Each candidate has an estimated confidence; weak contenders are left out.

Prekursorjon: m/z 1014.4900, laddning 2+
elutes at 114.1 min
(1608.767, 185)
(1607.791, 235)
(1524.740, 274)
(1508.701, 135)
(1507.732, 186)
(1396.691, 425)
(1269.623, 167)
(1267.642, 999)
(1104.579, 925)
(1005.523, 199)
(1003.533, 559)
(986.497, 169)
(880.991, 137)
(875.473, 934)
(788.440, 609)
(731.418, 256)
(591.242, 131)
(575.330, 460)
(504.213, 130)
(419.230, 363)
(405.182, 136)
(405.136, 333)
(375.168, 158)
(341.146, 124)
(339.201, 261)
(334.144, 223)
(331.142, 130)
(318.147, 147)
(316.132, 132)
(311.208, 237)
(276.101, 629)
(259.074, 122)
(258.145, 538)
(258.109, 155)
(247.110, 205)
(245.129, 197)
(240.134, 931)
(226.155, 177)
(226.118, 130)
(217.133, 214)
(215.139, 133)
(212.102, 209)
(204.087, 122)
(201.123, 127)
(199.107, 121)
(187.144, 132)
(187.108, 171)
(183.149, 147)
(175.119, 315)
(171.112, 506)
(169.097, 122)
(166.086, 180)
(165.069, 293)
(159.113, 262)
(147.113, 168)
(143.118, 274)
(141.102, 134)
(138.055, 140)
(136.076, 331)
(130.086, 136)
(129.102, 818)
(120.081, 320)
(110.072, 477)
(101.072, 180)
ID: VASVM[Oxidation]QEYTQSGGVRPFGV
Certainty: 0.90
Molecular formula: C88H138N24O29S; Precursor error: -6.3 ppm; Matched intensity: 66%; Source protein: Proteasome subunit alpha type-2 (PSMA2, P25787); Location: 114-132; Measured neutral mass: 2026.965 Da; Order taken from the database: V1-A2, V4-M5, G13-V14, P16-V19
Annotation: 101.072 [immonium Q], 120.081 [immonium F], 136.076 [immonium Y], 143.118 [a2], 159.113 [SV-CO internal], 169.097 [SV-H2O internal], 171.112 [b2], 187.108 [SV internal], 217.133 [PF-CO internal], 240.134 [b3-H2O], 245.129 [PF internal], 247.110 [VM[Oxidation] internal], 258.109 [QE internal], 258.145 [b3], 276.101 [M[Oxidation]Q internal], 316.132 [SVM[Oxidation]-H2O internal], 334.144 [SVM[Oxidation] internal], 339.201 [b4-H2O], 375.168 [VM[Oxidation]Q internal], 405.182 [ASVM[Oxidation] internal], 419.230 [y4], 504.213 [VM[Oxidation]QE internal], 575.330 [y5], 731.418 [y7], 788.440 [y8], 875.473 [y9], 986.497 [y10-NH3], 1003.533 [y10], 1104.579 [y11], 1267.642 [y12], 1396.691 [y13], 1524.740 [y14], 1607.791 [y15-CH4SO]

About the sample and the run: Taxon: Homo sapiens. Method used for fragmentation: HCD.